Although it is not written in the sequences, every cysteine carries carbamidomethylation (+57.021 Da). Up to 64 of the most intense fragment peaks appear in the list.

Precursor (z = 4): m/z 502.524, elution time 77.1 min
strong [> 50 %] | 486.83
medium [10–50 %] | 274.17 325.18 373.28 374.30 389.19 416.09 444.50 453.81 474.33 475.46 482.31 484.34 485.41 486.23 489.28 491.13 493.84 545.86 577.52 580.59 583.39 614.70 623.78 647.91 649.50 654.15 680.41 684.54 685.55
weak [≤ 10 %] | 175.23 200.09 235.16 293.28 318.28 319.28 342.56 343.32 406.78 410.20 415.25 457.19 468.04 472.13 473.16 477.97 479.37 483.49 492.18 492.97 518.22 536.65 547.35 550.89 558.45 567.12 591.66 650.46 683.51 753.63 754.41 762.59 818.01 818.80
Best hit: M(ox)IVSEKGFHSLIFEVVR
Assignment confidence: 0.99
Next best: -
Formula: C92H147N23O25S
Intensity explained: 21%
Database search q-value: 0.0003
Protein match: Myotilin (Myot, Q9JIF9)
Location: 296-312
Organism: Mus musculus
Observed mass: 2006.067 Da
Order taken from the database: M1-L11
Fragment annotation: y1 at 175.23; y2 at 274.17; y5^2 at 325.18; y3 at 373.28; b12^3 at 453.81; y4-H2O at 484.34; b14^3 at 545.86; y10^2 or b11^2 at 623.78; y5 at 649.50; y5 iso1 at 650.46; b13^2 at 753.63; y6 at 762.59; b14^2 at 818.01

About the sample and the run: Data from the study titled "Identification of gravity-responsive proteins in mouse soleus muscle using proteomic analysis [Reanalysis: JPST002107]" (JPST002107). Derived from Mus musculus. Sample details: strain: C57BL/6J; material: soleus muscle; treatment: hypergravity. Peptides were generated by digestion with trypsin. Acquisition instrument: LTQ Orbitrap Elite. Fragment m/z values are accurate only to about 0.5.